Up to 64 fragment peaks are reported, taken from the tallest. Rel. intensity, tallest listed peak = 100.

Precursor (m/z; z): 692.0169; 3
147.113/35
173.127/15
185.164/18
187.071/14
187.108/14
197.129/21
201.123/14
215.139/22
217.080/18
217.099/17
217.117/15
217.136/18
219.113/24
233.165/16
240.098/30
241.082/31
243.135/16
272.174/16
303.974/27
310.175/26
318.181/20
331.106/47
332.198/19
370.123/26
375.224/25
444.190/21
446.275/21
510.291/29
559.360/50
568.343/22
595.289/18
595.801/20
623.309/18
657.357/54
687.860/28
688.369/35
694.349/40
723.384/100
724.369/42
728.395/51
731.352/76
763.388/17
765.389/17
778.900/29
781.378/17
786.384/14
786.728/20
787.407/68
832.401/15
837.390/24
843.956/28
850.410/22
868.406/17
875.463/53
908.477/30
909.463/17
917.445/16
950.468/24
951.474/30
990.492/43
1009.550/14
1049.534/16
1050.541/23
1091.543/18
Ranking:
* EEELQAALARVEEETTQK, good
Formula: C86H144N24O35 | Precursor error: +3.0 ppm | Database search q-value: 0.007 | Residues the ladder does not order: A7-L8, A9-Q17
Fragment annotation: 723.38 (y13^2) | 787.41 (y14^2) | 147.11 (y1) | 241.08 (b2-H2O) | 908.48 (y16^2) | 778.90 (y14-NH3^2) | 843.96 (y15^2) | 687.86 (y12^2) | 370.12 (b3-H2O) | 595.80 (y10^2)
Another precursor seems to contribute: VDGHTLASSNTDFAFSLYK/3 at m/z 691.67, with 310.18 (y2) | 510.29 (y4) | 657.36 (y5) | 694.35 (b7) | 728.40 (y6) | 781.38 (b8) | 875.46 (y7) | 990.49 (y8) | 1091.54 (y9)

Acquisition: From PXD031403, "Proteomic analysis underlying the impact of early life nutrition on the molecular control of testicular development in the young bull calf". In terms of species, the sample is from Bos taurus. Conditions of this sample: material: testes parenchyma. Proteolysis was carried out with trypsin. Instrument used: Q Exactive. Fragmentation used: HCD.